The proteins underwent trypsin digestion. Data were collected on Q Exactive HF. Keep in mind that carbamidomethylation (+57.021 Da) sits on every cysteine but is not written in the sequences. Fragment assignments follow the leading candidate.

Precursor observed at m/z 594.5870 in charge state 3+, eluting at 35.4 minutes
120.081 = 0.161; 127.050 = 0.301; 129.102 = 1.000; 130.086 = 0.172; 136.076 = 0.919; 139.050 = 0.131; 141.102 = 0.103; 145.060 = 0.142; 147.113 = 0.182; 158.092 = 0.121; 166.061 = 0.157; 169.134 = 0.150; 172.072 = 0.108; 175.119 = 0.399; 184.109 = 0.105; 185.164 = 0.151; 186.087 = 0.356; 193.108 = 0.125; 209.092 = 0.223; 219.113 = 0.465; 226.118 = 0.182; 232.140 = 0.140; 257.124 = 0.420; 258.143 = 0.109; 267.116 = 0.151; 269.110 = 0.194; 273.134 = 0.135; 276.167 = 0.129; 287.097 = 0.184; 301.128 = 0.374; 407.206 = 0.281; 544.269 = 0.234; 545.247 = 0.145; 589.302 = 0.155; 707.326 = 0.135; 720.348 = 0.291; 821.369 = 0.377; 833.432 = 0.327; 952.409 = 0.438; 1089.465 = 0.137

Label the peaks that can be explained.
127.050 (b2-18), 136.076 (Imm-Y), 145.060 (b2), 158.092 (y1-17), 175.119 (y1), 276.167 (y2), 287.097 (internal-GND), 407.206 (y3), 544.269 (y4), 707.326 (y5), 821.369 (y6), 952.409 (y7), 1089.465 (y8)

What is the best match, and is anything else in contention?
GSGNDVYHMNYHMTR
Reliability: almost certain
Other contenders: none
Probable co-eluting peptide: ANAVIMATGGAGR/2 at m/z 594.81, with 186.087 (b2), 232.140 (y2), 257.124 (b3), 589.302 (y7), 720.348 (y8), 833.432 (y9)